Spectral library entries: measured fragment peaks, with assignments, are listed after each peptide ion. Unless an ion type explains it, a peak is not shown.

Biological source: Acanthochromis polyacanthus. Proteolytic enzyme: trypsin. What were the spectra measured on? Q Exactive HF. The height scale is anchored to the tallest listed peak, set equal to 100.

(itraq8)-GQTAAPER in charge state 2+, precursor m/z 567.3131
112.087 11 imm R-NH3
158.093 6 y1-NH3+
175.119 100 y1+
341.181 7 internal TAAP
362.231 26 b1+
384.188 47 y3-NH3+
401.213 10 y3+
455.221 6 y4-NH3+
472.249 5 y4+
490.289 7 b2+
543.289 9 y5+
644.341 24 y6+
662.381 30 b4+
733.413 26 b5+
Est. probability: 99%

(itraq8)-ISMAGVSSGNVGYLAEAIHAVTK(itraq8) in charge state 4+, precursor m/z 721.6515
104.053 12 imm M
110.072 39 imm H
129.102 11 internal GV-CO
136.076 28 imm Y
157.061 6 internal SS-H2O
157.097 7 internal GV
175.071 8 internal SS
209.104 9 internal HA
259.101 8 internal SGN
271.138 6 internal GNV
305.209 36 tag ion
346.137 6 internal SSGN
418.294 66 b1+
451.319 50 y1+
505.324 23 b2+
552.366 41 y2+
618.354 8 b3-H2O+
636.366 30 b3+
651.428 36 y3+
707.405 24 b4+
764.426 100 b5+
859.533 46 y5+
863.499 47 b6+
950.512 7 b7+
972.601 10 y6+
1208.608 8 b10+
1209.619 10 b10+ 13C
Est. probability: 99%

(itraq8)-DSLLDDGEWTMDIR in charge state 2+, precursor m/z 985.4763
158.093 4 y1-NH3+
159.091 5 imm W
175.119 25 y1+
201.124 2 internal SL
271.176 5 y2-NH3+
288.203 100 y2+
305.209 6 tag ion
386.204 2 y3-NH3+
403.229 3 y3+
420.237 42 b1+
479.273 3 a2+
489.259 3 b2-H2O+
507.270 12 b2+
534.271 2 y4+
592.359 6 a3+
602.345 5 b3-H2O+
620.353 11 b3+
635.315 2 y5+
733.439 7 b4+
821.397 6 y6+
848.463 11 b5+
963.491 11 b6+
1007.461 21 y8+
1020.517 2 b7+
1122.488 11 y9+
1149.557 7 b8+
1237.514 6 y10+
1350.596 4 y11+
1463.677 2 y12+
1550.717 9 y13+
1682.748 5 b12+
Est. probability: 99%